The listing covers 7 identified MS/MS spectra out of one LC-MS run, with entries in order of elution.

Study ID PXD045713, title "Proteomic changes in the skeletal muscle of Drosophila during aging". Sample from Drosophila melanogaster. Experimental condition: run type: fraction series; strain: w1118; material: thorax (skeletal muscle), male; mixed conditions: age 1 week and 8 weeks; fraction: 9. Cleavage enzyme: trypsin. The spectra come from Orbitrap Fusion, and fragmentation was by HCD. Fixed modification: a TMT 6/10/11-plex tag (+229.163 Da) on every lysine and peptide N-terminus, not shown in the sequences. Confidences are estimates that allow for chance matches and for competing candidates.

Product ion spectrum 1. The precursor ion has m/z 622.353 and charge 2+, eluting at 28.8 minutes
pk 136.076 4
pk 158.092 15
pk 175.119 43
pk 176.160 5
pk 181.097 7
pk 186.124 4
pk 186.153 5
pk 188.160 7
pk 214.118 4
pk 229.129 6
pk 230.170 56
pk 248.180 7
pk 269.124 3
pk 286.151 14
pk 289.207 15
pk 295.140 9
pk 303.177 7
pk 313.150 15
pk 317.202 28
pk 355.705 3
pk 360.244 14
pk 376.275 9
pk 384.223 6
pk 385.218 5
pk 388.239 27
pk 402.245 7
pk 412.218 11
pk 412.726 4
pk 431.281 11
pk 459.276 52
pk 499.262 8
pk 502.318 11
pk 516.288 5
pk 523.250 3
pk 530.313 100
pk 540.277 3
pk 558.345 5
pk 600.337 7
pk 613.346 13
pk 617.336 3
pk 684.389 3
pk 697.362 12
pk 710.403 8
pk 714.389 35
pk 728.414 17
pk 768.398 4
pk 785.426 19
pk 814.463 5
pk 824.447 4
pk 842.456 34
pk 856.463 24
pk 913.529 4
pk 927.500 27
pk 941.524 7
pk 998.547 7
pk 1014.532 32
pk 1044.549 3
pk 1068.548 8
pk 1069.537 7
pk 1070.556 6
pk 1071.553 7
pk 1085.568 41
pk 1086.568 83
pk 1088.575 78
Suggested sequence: SAAAPTNVGAR
Probability correct: 99%
Bond coverage: 10 of 10
Fragment matches:
158.09 → y1-NH3
175.12 → y1
186.12 → internal-NV-CO
214.12 → internal-NV
229.13 → y2-NH3
230.17 → tag ion
286.15 → y3-NH3
289.21 → a1
295.14 → internal-PTN-H2O
303.18 → y3
313.15 → internal-PTN
317.20 → b1
360.24 → a2
385.22 → y4-NH3
388.24 → b2
402.25 → y4
412.22 → internal-PTNV
431.28 → a3
459.28 → b3
499.26 → y5-NH3
502.32 → a4
516.29 → y5
530.31 → b4
540.28 → internal-PTNVGA
613.35 → precursor-H2O^2
617.34 → y6
697.36 → y7-NH3
710.40 → b6-H2O
714.39 → y7
728.41 → b6
768.40 → y8-NH3
785.43 → y8
814.46 → a7
824.45 → b7-H2O
842.46 → b7
856.46 → y9
913.53 → a8
927.50 → y10
941.52 → b8
998.55 → b9

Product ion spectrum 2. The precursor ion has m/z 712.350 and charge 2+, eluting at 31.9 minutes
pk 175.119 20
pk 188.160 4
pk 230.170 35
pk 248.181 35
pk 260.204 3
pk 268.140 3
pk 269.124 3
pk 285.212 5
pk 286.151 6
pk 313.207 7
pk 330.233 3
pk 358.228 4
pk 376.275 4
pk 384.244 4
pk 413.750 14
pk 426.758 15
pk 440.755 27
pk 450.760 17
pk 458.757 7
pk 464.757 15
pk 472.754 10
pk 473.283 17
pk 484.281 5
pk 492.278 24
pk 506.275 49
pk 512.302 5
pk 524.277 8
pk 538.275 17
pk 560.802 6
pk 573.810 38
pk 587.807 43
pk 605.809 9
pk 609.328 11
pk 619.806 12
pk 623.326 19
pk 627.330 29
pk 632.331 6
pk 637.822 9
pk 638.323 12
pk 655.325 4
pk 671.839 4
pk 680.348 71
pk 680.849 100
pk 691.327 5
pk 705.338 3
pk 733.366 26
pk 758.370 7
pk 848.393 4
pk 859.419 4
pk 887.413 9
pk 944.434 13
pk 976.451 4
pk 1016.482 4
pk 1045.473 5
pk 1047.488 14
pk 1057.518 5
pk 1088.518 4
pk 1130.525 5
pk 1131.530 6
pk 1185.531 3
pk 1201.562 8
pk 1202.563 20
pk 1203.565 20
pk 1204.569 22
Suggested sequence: M[+15.9949]AQDMEGLQR
Probability correct: 90%
Bond coverage: 6 of 9
Fragment matches:
175.12 → y1
230.17 → tag ion
286.15 → y2-NH3
384.24 → b2-CH4SO
473.28 → y4
512.30 → b3-CH4SO
627.33 → b4-CH4SO
680.35 → precursor-CH4SO^2
680.85 → precursor-CH4SO^2 isotope
691.33 → b4
733.37 → y6
758.37 → b5-CH4SO
848.39 → y7
887.41 → b6-CH4SO
944.43 → b7-CH4SO
976.45 → y8
1047.49 → y9
1057.52 → b8-CH4SO

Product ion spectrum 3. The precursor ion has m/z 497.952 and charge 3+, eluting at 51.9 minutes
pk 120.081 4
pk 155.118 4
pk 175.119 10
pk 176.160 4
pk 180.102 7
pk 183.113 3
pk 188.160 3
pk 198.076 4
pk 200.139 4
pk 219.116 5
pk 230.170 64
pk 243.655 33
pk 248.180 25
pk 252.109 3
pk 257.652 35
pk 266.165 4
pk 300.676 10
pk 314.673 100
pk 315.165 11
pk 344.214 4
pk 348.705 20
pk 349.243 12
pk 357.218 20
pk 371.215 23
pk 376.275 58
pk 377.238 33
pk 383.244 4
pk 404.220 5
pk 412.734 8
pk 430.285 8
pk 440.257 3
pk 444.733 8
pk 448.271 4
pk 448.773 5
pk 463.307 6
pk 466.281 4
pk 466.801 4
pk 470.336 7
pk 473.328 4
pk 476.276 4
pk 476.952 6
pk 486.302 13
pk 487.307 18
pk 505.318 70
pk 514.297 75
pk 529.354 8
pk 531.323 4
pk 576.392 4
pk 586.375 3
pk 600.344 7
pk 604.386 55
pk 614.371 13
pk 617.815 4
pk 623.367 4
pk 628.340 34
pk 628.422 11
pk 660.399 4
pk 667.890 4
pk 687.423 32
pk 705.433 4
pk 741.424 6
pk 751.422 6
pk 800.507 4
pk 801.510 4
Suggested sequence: FHNLM[+15.9949]VEK
Probability correct: 99%
Bond coverage: 7 of 7
Fragment matches:
120.08 → imm. F
230.17 → tag ion
252.11 → internal-HN
257.65 → b2^2
314.67 → b3^2
349.24 → a1
371.22 → b4^2
376.28 → y1
377.24 → b1
444.73 → b5^2
486.30 → a2
487.31 → y2-H2O
505.32 → y2
514.30 → b2
586.38 → y3-H2O
600.34 → a3
604.39 → y3
628.34 → b3
687.42 → y4-CH4SO
741.42 → b4
751.42 → y4
800.51 → y5-CH4SO

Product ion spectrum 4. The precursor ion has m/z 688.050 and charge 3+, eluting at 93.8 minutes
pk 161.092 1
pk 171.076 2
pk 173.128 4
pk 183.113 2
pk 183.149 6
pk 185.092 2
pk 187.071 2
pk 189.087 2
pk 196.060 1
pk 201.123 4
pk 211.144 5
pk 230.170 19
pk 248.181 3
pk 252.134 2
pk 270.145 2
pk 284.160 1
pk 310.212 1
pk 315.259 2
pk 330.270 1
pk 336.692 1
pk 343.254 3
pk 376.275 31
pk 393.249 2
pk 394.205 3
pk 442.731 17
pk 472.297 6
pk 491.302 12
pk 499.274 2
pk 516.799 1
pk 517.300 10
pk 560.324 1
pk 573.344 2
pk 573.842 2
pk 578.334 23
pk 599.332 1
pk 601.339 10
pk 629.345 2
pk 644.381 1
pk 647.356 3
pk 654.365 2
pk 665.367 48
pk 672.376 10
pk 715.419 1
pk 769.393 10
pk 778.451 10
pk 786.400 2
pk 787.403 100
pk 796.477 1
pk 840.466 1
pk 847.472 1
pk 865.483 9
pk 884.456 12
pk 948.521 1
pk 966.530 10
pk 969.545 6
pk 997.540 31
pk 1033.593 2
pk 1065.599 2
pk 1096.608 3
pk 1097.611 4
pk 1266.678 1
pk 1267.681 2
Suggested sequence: LEEADPLVTSLSSDK
Probability correct: 99%
Bond coverage: 14 of 14
Fragment matches:
161.09 → internal-TS-CO
171.08 → internal-TS-H2O
173.13 → internal-VT-CO
183.11 → internal-VT-H2O
183.15 → internal-PL-CO
187.07 → internal-AD
189.09 → internal-TS
201.12 → internal-VT
211.14 → internal-PL
230.17 → tag ion
310.21 → internal-PLV
315.26 → a1
343.25 → b1
376.28 → y1
472.30 → b2
491.30 → y2
560.32 → y3-H2O
573.34 → a3
578.33 → y3
601.34 → b3
644.38 → a4
647.36 → y4-H2O
654.37 → b4-H2O
665.37 → y4
672.38 → b4
769.39 → b5-H2O
778.45 → y5
787.40 → b5
847.47 → y6-H2O
865.48 → y6
884.46 → b6
948.52 → y7-H2O
966.53 → y7
969.55 → a7
997.54 → b7
1065.60 → y8
1096.61 → b8
1097.61 → b8 isotope
1266.68 → b10-H2O
1267.68 → b10-H2O isotope

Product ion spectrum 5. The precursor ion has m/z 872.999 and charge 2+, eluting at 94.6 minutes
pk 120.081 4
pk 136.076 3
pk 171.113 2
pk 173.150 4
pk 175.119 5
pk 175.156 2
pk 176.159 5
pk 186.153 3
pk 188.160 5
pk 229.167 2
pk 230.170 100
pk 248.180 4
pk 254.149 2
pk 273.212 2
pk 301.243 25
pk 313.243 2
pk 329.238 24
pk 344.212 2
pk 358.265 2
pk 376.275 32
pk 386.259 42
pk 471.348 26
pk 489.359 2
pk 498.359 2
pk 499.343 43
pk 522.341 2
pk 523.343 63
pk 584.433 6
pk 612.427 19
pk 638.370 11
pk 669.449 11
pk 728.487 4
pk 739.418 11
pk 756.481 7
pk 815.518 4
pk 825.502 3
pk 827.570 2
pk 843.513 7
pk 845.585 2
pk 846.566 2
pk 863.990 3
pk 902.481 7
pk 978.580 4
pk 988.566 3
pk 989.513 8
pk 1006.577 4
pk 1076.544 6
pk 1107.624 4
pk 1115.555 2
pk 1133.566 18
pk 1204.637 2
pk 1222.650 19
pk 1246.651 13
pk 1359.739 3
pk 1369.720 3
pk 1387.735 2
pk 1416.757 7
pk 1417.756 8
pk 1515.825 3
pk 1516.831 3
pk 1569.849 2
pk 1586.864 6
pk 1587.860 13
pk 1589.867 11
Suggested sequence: VGILGSSYTDFK
Probability correct: 99%
Bond coverage: 11 of 11
Fragment matches:
120.08 → imm. F
136.08 → imm. Y
171.11 → internal-GI
230.17 → tag ion
301.24 → a1
329.24 → b1
358.27 → a2
376.28 → y1
386.26 → b2
471.35 → a3
499.34 → b3
523.34 → y2
584.43 → a4
612.43 → b4
638.37 → y3
669.45 → b5
728.49 → a6
739.42 → y4
756.48 → b6
815.52 → a7
825.50 → b7-H2O
843.51 → b7
863.99 → precursor-H2O^2
902.48 → y5
978.58 → a8
988.57 → b8-H2O
989.51 → y6
1006.58 → b8
1076.54 → y7
1107.62 → b9
1115.56 → y8-H2O
1133.57 → y8
1204.64 → b10-H2O
1222.65 → b10
1246.65 → y9
1359.74 → y10
1369.72 → b11
1416.76 → y11
1417.76 → y11 isotope

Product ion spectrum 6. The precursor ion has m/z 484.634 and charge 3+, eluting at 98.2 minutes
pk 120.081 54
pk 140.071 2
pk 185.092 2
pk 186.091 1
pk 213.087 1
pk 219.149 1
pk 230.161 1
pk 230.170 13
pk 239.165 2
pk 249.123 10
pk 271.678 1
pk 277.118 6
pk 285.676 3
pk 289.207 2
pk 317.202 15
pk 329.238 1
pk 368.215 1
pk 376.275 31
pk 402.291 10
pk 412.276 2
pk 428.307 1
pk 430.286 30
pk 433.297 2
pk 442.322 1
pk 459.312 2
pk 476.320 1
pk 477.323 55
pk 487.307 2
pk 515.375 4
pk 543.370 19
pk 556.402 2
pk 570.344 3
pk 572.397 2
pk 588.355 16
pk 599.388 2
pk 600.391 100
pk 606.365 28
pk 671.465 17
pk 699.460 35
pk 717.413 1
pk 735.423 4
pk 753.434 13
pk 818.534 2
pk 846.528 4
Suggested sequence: SIIGVFETK
Probability correct: 99%
Bond coverage: 8 of 8
Fragment matches:
120.08 → imm. F
230.16 → y2-H2O^2
230.17 → tag ion
239.17 → y2^2
249.12 → internal-FE-CO
277.12 → internal-FE
289.21 → a1
317.20 → b1
368.22 → y4-H2O^2
376.28 → y1
402.29 → a2
412.28 → b2-H2O
430.29 → b2
459.31 → y2-H2O
477.32 → y2
515.38 → a3
543.37 → b3
572.40 → a4
588.36 → y3-H2O
600.39 → b4
606.37 → y3
671.47 → a5
699.46 → b5
735.42 → y4-H2O
753.43 → y4
818.53 → a6
846.53 → b6

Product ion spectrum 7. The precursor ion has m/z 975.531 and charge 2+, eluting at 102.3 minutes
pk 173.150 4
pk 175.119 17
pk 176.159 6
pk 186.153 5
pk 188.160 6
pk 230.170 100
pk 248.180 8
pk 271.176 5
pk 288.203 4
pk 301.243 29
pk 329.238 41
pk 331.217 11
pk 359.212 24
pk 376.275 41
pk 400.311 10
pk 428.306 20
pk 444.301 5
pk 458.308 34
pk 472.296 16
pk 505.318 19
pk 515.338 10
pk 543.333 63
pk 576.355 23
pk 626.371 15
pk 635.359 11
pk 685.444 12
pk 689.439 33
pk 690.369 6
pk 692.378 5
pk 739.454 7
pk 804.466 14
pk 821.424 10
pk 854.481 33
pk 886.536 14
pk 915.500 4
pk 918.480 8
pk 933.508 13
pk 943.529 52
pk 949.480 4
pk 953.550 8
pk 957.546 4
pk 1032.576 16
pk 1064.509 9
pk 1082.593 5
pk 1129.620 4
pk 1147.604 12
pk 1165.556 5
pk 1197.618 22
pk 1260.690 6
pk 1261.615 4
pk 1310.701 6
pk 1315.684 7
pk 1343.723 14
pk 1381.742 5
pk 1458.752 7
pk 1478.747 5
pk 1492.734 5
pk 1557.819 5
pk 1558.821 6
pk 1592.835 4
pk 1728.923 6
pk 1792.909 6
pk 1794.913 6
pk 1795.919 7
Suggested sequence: ELYGEQDTLVDAVLR
Probability correct: 90%
Bond coverage: 11 of 14
Fragment matches:
175.12 → y1
230.17 → tag ion
271.18 → y2-NH3
288.20 → y2
331.22 → a1
359.21 → b1
444.30 → a2
458.31 → y4
472.30 → b2
635.36 → b3
692.38 → b4
821.42 → b5
886.54 → y8
949.48 → b6
1064.51 → b7
1129.62 → y10
1165.56 → b8
1261.62 → b9-NH3
1315.68 → y12
1478.75 → y13
1492.73 → b11
Another precursor seems to contribute: VVDM[+15.9949]IDVEDIAEK, 2+, precursor 975.53. Ions: y1 376.28, b2 428.31, y2 505.32, b3 543.33, y3 576.36, y4 689.44, b4 690.37, y5 804.47, b6 918.48, y6 933.51, y7 1032.58, y8 1147.60, y9 1260.69